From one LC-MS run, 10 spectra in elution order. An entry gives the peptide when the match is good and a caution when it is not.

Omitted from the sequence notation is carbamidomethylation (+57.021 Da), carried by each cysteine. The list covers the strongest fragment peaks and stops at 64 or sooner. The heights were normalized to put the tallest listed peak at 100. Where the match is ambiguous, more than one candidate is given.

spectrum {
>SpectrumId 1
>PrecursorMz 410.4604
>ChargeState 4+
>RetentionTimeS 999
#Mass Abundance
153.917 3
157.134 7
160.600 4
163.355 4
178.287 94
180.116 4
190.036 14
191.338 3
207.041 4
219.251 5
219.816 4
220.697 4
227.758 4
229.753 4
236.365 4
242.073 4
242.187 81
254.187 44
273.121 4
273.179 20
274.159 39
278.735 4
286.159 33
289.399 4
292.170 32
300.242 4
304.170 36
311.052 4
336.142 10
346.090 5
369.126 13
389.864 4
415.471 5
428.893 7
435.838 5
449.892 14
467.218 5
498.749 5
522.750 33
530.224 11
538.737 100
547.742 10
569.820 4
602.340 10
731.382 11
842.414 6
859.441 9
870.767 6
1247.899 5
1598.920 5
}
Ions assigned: no assignments
First choice: no confident match

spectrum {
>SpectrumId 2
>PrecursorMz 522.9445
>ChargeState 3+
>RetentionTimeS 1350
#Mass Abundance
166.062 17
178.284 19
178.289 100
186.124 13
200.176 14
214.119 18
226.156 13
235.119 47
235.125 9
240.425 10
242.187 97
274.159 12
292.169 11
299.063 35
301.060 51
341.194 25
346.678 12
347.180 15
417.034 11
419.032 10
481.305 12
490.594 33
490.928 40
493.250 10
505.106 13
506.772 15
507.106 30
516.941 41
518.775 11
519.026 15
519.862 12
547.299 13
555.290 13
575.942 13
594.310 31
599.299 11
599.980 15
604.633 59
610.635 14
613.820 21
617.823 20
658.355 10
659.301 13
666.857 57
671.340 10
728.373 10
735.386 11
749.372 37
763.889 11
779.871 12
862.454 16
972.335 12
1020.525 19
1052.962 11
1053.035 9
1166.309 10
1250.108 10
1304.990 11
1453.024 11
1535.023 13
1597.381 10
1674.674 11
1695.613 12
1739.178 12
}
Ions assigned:
186.12: y2-H2O+
235.12: b2+
341.19: y3+
346.68: y6++
490.59: y14+++
490.93: y14+++ M+1
506.77: b10++
516.94: prec-H2O+++
547.30: b5+
555.29: y5+
613.82: b12++
666.86: y13++
735.39: y14++
749.37: y7+
862.45: y8+
1020.53: y10+
First choice: PHVNVGTIGHVDHGK
Probability: 90%
Share of listed intensity explained: 31% | Cleavages seen: 8 of 14 | Order taken from the database: V3-V5, G6-T7, V11-D12, H13-K15

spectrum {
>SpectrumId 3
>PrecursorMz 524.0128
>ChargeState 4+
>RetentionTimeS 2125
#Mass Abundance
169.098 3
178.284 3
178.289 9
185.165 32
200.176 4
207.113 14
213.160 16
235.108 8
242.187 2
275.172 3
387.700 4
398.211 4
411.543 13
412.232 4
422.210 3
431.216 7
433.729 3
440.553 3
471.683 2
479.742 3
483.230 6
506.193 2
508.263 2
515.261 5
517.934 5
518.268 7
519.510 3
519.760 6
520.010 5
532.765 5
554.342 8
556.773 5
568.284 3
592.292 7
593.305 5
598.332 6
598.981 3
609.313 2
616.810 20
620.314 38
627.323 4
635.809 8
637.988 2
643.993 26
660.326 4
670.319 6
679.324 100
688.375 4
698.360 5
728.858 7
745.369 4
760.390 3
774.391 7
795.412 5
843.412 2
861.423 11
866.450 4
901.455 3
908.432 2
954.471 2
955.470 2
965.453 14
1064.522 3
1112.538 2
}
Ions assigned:
169.10: int. PA
207.11: a2+
235.11: b2+
275.17: y2+
387.70: b8++
411.54: y11+++
412.23: y3+
422.21: b9-H2O++
431.22: b9++
440.55: y12+++
479.74: b10++
483.23: y8++
515.26: b11++
519.51: prec-H2O++++
519.76: prec-NH3++++
520.01: prec-NH3++++ M+1
532.77: y9++
568.28: y10++
593.31: b13++
598.33: y5+
616.81: y11++
620.31: y18+++
643.99: y19+++
660.33: y12++
745.37: y6+
774.39: b8+
843.41: b9-H2O+
861.42: b9+
901.46: y17++
908.43: y7+
965.45: y8+
1064.52: y9+
First choice: YAGRPASASPAVGYM(+15.99)SVHQK
Probability: 99%
Share of listed intensity explained: 47% | Cleavages seen: 13 of 19 | Protein's organism: Escherichia coli | Order taken from the database: R4-A8, S16-V17, Q19-K20

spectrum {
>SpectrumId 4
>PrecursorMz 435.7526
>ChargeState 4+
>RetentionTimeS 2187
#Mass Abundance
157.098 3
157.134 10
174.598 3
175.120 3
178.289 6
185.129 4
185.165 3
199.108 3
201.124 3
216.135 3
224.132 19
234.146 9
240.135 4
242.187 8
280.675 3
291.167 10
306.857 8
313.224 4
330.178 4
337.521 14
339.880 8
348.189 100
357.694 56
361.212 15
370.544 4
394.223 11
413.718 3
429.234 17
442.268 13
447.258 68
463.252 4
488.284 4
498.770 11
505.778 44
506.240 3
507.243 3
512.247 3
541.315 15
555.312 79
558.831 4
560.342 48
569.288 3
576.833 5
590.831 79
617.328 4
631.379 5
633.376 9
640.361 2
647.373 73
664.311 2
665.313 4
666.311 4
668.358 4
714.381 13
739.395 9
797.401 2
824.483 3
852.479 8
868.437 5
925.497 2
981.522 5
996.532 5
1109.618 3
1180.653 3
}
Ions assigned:
157.10: int. VG
157.13: a2+
174.60: y4++
185.13: b2+
216.14: y2-H2O+
224.13: y5++
234.15: y2+
242.19: int. LK
280.68: y6++
291.17: y3+
313.22: b3+
330.18: y4-H2O+
337.52: b9+++
348.19: y4+
370.54: b10+++
394.22: b11+++
442.27: b4+
447.26: y5+
505.78: b9++
555.31: b10++
560.34: y6+
569.29: int. PARPM(+15.99)
590.83: b11++
631.38: y7+
647.37: b12++
668.36: int. PARPM(+15.99)V
1109.62: b10+
1180.65: b11+
First choice: ALKEPARPM(+15.99)VAIVGGSK
Probability: 99%
Share of listed intensity explained: 71% | Cleavages seen: 10 of 16 | Protein's organism: Escherichia coli | Order taken from the database: A1-L2, P5-M9, S16-K17

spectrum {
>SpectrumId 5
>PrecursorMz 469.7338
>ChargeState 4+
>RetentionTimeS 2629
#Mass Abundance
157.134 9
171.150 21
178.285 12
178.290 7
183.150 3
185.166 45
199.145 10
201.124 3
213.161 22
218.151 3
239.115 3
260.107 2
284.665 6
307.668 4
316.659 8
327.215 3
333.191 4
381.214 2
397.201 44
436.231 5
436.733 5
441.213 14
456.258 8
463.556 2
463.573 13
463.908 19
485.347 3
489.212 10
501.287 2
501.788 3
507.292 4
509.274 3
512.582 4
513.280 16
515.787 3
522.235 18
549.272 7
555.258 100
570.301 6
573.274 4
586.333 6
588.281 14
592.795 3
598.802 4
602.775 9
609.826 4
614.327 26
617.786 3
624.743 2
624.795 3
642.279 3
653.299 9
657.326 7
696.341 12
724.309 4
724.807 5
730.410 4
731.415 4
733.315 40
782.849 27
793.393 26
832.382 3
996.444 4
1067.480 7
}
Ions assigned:
171.15: int. VV-CO
185.17: a2+
199.15: int. VV
201.12: y2-NH3+
213.16: b2+
218.15: y2+
239.12: int. TH
260.11: int. VC
381.21: y3+
441.21: y7++
489.21: y12+++
522.24: y13+++
555.26: y14+++
588.28: y15+++
602.78: y10++
653.30: y11++
657.33: y5+
724.31: y12-H2O++
724.81: y12-NH3++
733.32: y12++
782.85: y13++
832.38: y14++
996.44: y8+
1067.48: y9+
First choice: LVVVCTHADSHFEYAK
Probability: 99%
Share of listed intensity explained: 56% | Cleavages seen: 12 of 15 | Protein's organism: Escherichia coli | Order taken from the database: S10-H11, F12-E13, A15-K16

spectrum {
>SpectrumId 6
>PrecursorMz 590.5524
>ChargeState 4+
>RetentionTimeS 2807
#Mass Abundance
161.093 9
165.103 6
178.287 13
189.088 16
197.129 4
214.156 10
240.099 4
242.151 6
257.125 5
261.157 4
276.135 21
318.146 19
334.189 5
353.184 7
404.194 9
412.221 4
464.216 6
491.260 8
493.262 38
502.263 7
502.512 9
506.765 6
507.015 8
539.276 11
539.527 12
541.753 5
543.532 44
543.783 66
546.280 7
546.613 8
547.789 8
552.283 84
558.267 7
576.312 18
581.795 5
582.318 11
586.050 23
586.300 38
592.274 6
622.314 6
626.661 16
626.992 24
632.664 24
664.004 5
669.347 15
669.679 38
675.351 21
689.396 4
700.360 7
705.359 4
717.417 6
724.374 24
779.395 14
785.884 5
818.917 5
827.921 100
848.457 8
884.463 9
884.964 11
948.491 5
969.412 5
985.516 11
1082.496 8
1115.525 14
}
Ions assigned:
161.09: a2+
189.09: b2+
214.16: int. QL-CO
242.15: int. QL
257.13: int. QQ
276.14: int. FQ
318.15: b3-H2O+
404.19: int. FQQ
412.22: int. PGTGV
464.22: b4+
491.26: y4+
506.77: y18++++
507.02: y18++++ M+1
543.53: y19++++
543.78: y19++++ M+1
552.28: y15+++
558.27: y9++
586.05: prec-H2O++++
586.30: prec-NH3++++
592.27: b5+
622.31: y10++
632.66: y17+++
675.35: y18+++
700.36: y12++
705.36: b6+
724.37: y19+++
779.40: y14++
818.92: y15-H2O++
827.92: y15++
884.46: y16++
884.96: y16++ M+1
948.49: y17++
1115.53: y9+
First choice: STFQQLPGTGVKPDQFHSQTR
Probability: 99%
Share of listed intensity explained: 66% | Cleavages seen: 10 of 20 | Protein's organism: Escherichia coli | Order taken from the database: S1-T2, G8-T9, G10-V11, P13-H17, S18-R21
Probably co-isolated: AVVM(+15.99)DHDANIISVSQR [z=3] - y5+ 576.31, y6+ 689.40, b9+ 969.41, b10+ 1082.50

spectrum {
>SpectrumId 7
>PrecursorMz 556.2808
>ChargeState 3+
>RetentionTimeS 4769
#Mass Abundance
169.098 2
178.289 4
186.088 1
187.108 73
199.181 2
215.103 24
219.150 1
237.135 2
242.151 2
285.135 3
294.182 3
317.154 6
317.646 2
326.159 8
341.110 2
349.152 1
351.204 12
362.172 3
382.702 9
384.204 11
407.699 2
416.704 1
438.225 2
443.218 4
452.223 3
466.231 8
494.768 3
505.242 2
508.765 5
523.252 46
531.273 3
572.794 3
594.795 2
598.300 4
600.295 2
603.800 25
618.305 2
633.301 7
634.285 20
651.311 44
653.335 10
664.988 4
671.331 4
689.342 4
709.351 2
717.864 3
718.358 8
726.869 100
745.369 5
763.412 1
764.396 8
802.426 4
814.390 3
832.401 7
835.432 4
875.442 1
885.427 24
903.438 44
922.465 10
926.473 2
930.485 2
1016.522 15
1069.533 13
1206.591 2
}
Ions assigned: no assignments
First choice: unidentified

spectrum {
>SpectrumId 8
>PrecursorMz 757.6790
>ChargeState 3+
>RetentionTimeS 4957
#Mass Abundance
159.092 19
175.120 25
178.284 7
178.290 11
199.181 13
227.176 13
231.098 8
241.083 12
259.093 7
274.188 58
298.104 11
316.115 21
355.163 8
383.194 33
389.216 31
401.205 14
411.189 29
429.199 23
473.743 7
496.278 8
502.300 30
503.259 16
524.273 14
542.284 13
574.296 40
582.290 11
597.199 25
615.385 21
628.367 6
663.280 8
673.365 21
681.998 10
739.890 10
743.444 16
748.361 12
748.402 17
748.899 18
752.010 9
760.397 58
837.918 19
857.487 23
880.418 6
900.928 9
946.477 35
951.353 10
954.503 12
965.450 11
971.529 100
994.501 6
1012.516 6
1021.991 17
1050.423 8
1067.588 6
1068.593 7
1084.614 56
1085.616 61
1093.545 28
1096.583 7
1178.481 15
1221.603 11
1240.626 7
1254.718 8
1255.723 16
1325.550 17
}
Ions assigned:
159.09: immonium W
175.12: y1+
274.19: y2+
355.16: int. PEQ
473.74: y8++
503.26: y4+
574.30: y5+
582.29: int. PEQVQ
597.20: b5+
673.37: y6+
752.01: prec-NH3+++
760.40: y7+
837.92: y14++
946.48: y8+
951.35: b8+
1050.42: b9+
1093.55: y9+
1178.48: b10+
1221.60: y10+
1325.55: b11+
First choice: NDYGM(+15.99)PEQVQFWSVADNVR
Probability: 95%
Share of listed intensity explained: 36% | Cleavages seen: 11 of 18 | Protein's organism: Escherichia coli | Order taken from the database: N1-M5, P6-Q8, D16-N17

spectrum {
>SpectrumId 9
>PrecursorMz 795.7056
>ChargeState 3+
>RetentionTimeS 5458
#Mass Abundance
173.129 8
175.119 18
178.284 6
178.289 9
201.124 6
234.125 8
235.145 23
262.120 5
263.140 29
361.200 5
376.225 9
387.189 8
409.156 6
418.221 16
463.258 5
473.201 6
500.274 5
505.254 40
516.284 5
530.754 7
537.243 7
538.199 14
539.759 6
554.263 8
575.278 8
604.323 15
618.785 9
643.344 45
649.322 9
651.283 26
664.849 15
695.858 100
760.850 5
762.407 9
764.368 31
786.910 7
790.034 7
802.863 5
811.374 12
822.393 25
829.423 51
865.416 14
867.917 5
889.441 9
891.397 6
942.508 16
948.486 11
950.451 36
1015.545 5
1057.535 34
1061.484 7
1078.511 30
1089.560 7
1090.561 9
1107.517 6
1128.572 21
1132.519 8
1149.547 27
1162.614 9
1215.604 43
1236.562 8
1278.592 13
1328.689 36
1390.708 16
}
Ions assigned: no assignments
First choice: no peptide assigned

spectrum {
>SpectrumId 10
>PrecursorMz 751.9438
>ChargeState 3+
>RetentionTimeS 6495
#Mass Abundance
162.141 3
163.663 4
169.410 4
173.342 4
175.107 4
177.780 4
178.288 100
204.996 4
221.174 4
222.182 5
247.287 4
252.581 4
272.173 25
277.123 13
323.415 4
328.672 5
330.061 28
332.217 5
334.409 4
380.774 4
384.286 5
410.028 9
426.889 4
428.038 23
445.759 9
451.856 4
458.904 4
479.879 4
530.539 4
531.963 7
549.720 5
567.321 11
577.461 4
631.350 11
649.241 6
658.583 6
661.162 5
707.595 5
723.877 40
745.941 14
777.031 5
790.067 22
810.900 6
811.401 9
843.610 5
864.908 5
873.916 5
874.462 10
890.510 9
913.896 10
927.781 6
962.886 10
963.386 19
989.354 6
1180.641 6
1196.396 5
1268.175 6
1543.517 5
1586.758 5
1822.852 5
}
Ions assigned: no assignments
First choice: no peptide assigned

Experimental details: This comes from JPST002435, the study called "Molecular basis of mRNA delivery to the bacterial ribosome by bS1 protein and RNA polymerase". The sample material stems from Escherichia coli. The study examines how the 30S ribosomal subunit is recruited to mRNAs by ribosomal protein bS1 and RNA polymerase, combining cryo-EM, single-molecule fluorescence and whole-cell cross-linking mass spectrometry. These runs are peptide size-exclusion fractions of one cross-linked E. coli sample enriched by RNA polymerase (RpoB) pull-down, each injected once or twice. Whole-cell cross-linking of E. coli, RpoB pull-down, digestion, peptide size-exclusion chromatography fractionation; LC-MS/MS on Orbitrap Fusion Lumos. Recorded for this sample: fraction: peptide SEC fraction 10. The peptides come from proteins digested with trypsin. Instrument = Orbitrap Fusion Lumos; fragmentation = HCD.